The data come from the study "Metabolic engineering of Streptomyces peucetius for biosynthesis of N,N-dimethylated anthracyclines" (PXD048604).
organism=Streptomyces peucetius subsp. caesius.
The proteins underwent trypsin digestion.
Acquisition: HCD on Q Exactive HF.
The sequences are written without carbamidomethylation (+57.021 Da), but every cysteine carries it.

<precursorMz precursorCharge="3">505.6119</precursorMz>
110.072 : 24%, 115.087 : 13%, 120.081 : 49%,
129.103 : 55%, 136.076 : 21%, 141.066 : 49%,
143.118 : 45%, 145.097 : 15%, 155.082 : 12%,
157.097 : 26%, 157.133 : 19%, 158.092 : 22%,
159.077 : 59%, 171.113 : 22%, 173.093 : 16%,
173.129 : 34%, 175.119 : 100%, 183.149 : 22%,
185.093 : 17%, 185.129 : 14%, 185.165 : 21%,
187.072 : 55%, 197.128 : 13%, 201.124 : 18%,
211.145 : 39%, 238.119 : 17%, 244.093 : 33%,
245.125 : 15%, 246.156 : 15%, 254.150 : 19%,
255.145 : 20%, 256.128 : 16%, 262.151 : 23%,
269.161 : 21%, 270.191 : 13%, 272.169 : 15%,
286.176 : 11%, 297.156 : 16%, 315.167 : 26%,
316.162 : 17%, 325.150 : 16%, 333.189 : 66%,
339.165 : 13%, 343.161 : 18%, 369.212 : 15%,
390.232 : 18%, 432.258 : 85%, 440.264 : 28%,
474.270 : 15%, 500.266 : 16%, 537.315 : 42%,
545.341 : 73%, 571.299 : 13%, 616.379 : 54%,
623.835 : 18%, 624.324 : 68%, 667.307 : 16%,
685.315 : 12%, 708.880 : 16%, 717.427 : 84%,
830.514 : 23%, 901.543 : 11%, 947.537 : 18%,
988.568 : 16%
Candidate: GEGVSPSAITALVASR (prob. 99%)
Modifications: none | Molecular formula: C64H111N19O23 | Monoisotopic mass: 1513.8100 Da | Matched intensity: 61% | Bonds covered: 12 of 15 | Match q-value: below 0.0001 | Taxon: Streptomyces peucetius | Precursor neutral mass: 1513.814 Da
What each peak is:
110.072 : 24% [?], 115.087 : 13% [?], 120.081 : 49% [?],
129.103 : 55% [int(GV-CO)], 136.076 : 21% [?], 141.066 : 49% [?],
143.118 : 45% [int(VA-CO)], 145.097 : 15% [int(TA-CO)], 155.082 : 12% [int(TA-H2O)],
157.097 : 26% [int(GV)], 157.133 : 19% [int(AI-CO)], 158.092 : 22% [y1-NH3],
159.077 : 59% [a2], 171.113 : 22% [int(VA)], 173.093 : 16% [int(TA)],
173.129 : 34% [?], 175.119 : 100% [y1], 183.149 : 22% [?],
185.093 : 17% [int(SP)], 185.129 : 14% [int(AI)], 185.165 : 21% [?],
187.072 : 55% [b2], 197.128 : 13% [?], 201.124 : 18% [?],
211.145 : 39% [?], 238.119 : 17% [int(PSA-H2O)], 244.093 : 33% [b3],
245.125 : 15% [y2-NH3], 246.156 : 15% [?], 254.150 : 19% [?],
255.145 : 20% [?], 256.128 : 16% [int(PSA)], 262.151 : 23% [y2],
269.161 : 21% [?], 270.191 : 13% [?], 272.169 : 15% [?],
286.176 : 11% [int(AIT)], 297.156 : 16% [?], 315.167 : 26% [a4],
316.162 : 17% [y3-NH3], 325.150 : 16% [b4-H2O], 333.189 : 66% [y3],
339.165 : 13% [?], 343.161 : 18% [b4], 369.212 : 15% [int(PSAI)],
390.232 : 18% [?], 432.258 : 85% [y4], 440.264 : 28% [?],
474.270 : 15% [?], 500.266 : 16% [?], 537.315 : 42% [?],
545.341 : 73% [y5], 571.299 : 13% [?], 616.379 : 54% [y6],
623.835 : 18% [?], 624.324 : 68% [?], 667.307 : 16% [b8-H2O],
685.315 : 12% [b8], 708.880 : 16% [?], 717.427 : 84% [y7],
830.514 : 23% [y8], 901.543 : 11% [y9], 947.537 : 18% [?],
988.568 : 16% [?]